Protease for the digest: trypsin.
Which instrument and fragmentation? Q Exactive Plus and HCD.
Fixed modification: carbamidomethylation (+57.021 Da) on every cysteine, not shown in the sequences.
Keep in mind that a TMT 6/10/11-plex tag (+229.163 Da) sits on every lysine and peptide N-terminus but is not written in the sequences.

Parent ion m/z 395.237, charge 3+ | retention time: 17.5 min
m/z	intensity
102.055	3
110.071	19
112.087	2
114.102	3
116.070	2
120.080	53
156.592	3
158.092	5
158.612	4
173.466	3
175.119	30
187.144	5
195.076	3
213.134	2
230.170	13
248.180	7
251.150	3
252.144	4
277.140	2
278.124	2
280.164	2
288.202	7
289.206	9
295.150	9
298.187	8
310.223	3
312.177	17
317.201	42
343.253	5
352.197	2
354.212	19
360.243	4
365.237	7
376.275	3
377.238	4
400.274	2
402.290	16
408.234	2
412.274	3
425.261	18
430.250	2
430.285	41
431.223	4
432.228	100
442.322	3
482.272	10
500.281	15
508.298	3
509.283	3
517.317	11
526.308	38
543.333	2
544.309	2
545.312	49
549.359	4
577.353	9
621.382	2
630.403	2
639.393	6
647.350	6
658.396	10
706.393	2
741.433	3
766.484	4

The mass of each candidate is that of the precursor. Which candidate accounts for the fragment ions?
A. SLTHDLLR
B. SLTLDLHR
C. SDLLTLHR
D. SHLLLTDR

C, that is, SDLLTLHR.

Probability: 99%
Interpreted peaks:
- 110.071: imm. H
- 112.087: imm. R-NH3
- 156.592: y(2)(2+)
- 158.092: y(1)-NH3
- 175.119: y(1)
- 213.134: y(3)(2+)
- 230.170: whole tag
- 251.150: int LH
- 289.206: a(1)
- 295.150: y(2)-NH3
- 312.177: y(2)
- 317.201: b(1)
- 352.197: int TLH
- 408.234: y(3)-NH3
- 425.261: y(3)
- 432.228: b(2)
- 508.298: y(4)-H2O
- 509.283: y(4)-NH3
- 517.317: a(3)
- 526.308: y(4)
- 545.312: b(3)
- 621.382: y(5)-H2O
- 630.403: a(4)
- 639.393: y(5)
- 658.396: b(4)
- 741.433: b(5)-H2O